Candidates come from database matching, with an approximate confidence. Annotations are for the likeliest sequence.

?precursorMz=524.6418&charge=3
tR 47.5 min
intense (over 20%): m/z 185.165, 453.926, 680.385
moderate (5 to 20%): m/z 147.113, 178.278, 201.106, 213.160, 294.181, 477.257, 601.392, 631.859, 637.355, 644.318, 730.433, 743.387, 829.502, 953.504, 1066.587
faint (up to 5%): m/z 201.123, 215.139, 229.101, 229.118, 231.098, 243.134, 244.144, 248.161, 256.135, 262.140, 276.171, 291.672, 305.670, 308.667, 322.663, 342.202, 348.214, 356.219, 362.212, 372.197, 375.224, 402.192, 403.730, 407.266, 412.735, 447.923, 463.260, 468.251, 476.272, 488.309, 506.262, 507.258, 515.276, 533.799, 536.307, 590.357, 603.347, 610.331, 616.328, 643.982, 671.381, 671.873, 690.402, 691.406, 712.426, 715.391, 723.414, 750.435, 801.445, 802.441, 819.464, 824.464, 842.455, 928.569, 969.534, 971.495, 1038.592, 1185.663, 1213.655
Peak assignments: 147.11 = y1 +K, 294.18 = y2 +F, 407.27 = y3 +I, 536.31 = y4 +E, 637.36 = y5 +T, 750.44 = y6 +L, 603.35 = y10++, 631.86 = y11++ +G, 680.39 = y12++ +P, 453.93 = y12+++, 213.16 = b2 +LV, 723.41 = b7, 362.21 = b7++, 276.17 = y2-H2O, 671.38 = y12-H2O++, 671.87 = y12-NH3++, 185.17 = a2, 201.12 = internal EV-CO, 215.14 = internal LT, 229.12 = internal EV, 231.10 = internal TE, 243.13 = internal EI, 342.20 = internal EVL, 610.33 = internal PGAREV
Possible identities: {"LVPGAREVLTEIFK": "99%"}
Modified residues: none; Chemical formula: C73H122N18O20; Monoisotopic mass: 1570.9083 Da; Explained intensity: 57%; Order not shown by the fragments: L1-V2, A5-E7

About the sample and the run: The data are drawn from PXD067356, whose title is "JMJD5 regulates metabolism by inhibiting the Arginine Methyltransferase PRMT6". The study's record names Homo sapiens and Mus musculus. Recorded for this sample: genotype: JMJD5 wild type. Proteins were digested with trypsin. Recorded with HCD fragmentation (instrument: Orbitrap Fusion Lumos).